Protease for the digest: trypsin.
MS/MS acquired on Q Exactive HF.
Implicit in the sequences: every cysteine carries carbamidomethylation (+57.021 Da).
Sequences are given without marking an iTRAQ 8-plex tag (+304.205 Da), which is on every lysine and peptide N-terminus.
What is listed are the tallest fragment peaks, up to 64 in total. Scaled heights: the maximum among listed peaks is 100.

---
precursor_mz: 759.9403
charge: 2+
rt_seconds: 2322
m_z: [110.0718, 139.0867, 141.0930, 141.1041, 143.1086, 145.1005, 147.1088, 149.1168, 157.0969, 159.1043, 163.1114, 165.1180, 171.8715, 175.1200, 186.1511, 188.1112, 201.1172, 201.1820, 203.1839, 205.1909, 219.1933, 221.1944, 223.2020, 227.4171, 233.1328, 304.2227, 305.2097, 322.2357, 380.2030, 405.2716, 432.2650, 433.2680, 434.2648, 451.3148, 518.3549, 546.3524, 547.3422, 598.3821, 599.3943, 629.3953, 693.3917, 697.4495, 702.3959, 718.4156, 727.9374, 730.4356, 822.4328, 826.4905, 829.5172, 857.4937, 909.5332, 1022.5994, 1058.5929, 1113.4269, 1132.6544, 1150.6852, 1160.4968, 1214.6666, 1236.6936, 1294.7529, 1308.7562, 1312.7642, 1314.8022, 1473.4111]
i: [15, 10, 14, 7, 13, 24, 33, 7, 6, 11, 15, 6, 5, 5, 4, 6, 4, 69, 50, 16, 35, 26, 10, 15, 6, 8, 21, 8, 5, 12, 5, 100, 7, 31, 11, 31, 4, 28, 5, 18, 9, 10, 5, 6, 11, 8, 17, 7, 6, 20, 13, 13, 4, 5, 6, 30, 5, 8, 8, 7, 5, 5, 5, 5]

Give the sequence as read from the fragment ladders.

From precursor m/z 759.9403 and charge 2+, the neutral mass comes to 1517.866 Da.

The y series is read from the C-terminus and starts from water plus a proton (19.018):
y1 451.3148: +432.2970 = K(+304.21)
y2 598.3821: +147.0673 = F
y3 697.4495: +99.0674 = V
y4 826.4905: +129.0410 = E
Gap from the last y ion to MH+: 692.38 = a gap that this step does not resolve

b ladder from the N-terminus, baseline proton = 1.007:
b1 433.2680: +432.2607 = Q with the terminal +304.21
b2 546.3524: +113.0844 = L/I
b3 693.3917: +147.0393 = M(+15.99)
b4 822.4328: +129.0411 = E
The whole peptide (MH+ - H2O) lies 678.43 above the last b ion, matching a gap that this step does not resolve

The peptide comes out as QLM[+15.9949]EVFK, calculated mass 1517.874 Da. The ladders do not distinguish L from I.

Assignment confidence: 99%
Interpreted peaks: 433.27 (b1), 451.31 (y1), 546.35 (b2), 598.38 (y2), 305.21 (whole tag), 857.49 (b5-CH4SO), 822.43 (b4), 909.53 (y5-CH4SO), 405.27 (a1), 727.94 (p-CH4SO 2+), 518.35 (a2), 697.45 (y3), 693.39 (b3), 826.49 (y4)